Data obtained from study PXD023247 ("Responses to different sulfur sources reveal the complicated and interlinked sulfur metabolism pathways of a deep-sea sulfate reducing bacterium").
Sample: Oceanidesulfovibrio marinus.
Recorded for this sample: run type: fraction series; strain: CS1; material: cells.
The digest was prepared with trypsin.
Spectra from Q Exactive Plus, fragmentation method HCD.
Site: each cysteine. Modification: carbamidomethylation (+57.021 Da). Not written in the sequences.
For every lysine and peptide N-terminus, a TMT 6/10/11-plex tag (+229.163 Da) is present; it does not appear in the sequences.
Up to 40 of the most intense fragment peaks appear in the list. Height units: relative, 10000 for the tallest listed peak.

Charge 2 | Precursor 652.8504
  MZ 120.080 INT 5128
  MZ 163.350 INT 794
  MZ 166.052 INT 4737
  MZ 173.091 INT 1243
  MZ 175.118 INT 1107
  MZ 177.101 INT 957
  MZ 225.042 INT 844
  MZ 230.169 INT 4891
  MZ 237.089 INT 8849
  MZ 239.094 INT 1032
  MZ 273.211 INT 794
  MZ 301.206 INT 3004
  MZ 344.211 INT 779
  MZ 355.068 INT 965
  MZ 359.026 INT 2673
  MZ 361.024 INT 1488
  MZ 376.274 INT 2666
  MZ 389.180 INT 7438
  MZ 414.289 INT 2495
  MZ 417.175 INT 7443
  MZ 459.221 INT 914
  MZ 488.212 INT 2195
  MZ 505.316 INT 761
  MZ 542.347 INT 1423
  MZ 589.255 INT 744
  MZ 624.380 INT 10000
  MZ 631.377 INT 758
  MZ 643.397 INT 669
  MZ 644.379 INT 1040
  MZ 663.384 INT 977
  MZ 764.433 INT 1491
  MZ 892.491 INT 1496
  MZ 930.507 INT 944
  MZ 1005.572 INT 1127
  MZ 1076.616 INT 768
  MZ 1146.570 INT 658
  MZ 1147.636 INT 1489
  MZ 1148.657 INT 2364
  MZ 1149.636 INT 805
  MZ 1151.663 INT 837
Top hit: NAAVASLNCR
Match confidence: 0.30
Observed mass: 1303.686 Da
Ions assigned: 175.118 [y(1)], 344.211 [b(1)], 230.169 [intact tag]